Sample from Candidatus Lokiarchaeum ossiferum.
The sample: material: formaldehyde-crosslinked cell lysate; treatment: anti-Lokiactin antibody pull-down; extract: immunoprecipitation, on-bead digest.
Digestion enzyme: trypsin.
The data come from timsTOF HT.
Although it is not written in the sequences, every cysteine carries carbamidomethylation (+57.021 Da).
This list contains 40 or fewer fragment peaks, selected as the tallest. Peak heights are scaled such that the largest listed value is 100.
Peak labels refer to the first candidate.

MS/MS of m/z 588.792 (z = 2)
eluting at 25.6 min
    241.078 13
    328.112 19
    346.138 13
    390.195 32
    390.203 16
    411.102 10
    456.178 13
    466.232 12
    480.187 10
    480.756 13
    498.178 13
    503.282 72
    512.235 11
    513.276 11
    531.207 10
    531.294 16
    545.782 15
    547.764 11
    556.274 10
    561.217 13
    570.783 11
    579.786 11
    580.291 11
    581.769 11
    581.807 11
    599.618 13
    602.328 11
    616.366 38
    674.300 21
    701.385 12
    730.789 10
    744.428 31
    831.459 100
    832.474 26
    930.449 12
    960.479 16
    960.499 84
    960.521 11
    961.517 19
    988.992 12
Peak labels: 831.459 (y(8)), 960.499 (y(9)), 503.282 (y(5)), 616.366 (y(6)), 390.195 (y(4)), 744.428 (y(7)), 674.300 (b(6)), 328.112 (b(3)-H2O), 561.217 (b(5)), 480.756 (y(9)²⁺), 580.291 (precursor-H2O²⁺ isotope), 579.786 (precursor-H2O²⁺)
Candidates, best first:
1. SEESQIIADGK (0.99)
Modifications: none
Monoisotopic mass: 1175.5670 Da
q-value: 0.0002
Species: Candidatus Lokiarchaeum
Measured neutral mass: 1175.569 Da
Stretches of unproven order: S1-E2, A8-K11